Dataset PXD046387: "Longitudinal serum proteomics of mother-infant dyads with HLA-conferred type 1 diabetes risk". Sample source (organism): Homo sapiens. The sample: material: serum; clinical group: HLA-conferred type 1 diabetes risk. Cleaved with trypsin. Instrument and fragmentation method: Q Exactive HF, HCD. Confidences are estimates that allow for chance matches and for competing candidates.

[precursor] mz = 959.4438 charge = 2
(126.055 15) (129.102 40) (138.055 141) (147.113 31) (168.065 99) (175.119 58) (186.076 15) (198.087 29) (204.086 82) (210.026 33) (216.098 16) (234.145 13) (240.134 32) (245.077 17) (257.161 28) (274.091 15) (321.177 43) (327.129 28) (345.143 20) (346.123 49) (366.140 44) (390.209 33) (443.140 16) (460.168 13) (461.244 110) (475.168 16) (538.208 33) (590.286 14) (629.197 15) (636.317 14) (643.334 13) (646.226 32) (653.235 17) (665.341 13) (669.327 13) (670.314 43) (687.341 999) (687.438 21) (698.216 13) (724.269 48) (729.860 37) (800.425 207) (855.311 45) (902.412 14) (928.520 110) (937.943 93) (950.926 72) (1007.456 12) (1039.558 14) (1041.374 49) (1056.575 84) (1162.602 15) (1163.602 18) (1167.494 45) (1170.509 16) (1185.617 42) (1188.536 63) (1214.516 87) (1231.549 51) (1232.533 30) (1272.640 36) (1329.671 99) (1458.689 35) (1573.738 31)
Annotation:
175.119: y1 +R
390.209: y3 +TN
461.244: y4 +A
590.286: y5 +E
687.341: y6 +P
800.425: y7 +I
928.520: y8 +K
1056.575: y9 +Q
1185.617: y10 +E
1272.640: y11 +S
1329.671: y12 +G
665.341: y12^2
729.860: y13^2 +E
1573.738: y14 +D
902.412: y16^2 +TE
216.098: b2 +(+43.01)-AT
345.143: b3 +E
460.168: b4 +D
646.226: b6 +EG
1231.549: b11
669.327: y6-H2O
670.314: y6-NH3
1039.558: y9-NH3
198.087: b2-H2O
327.129: b3-H2O
1214.516: b11-NH3
950.926: precursor-NH3^2
245.077: ED internal
257.161: QK internal
346.123: TED internal
475.168: TEDE internal
First choice: (+43.01)-ATEDEGSEQKIPEATNR
Match confidence: very likely
Also possible: none in contention
Chemical formula: C76H124N24O34
Monoisotopic mass: 1916.8712 Da
Matched intensity: 67%
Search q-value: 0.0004
Source protein: Antithrombin-III (SERPINC1, P01008)
Taxon: Homo sapiens
Precursor neutral mass: 1916.873 Da
Residues the ladder does not order: T15-N16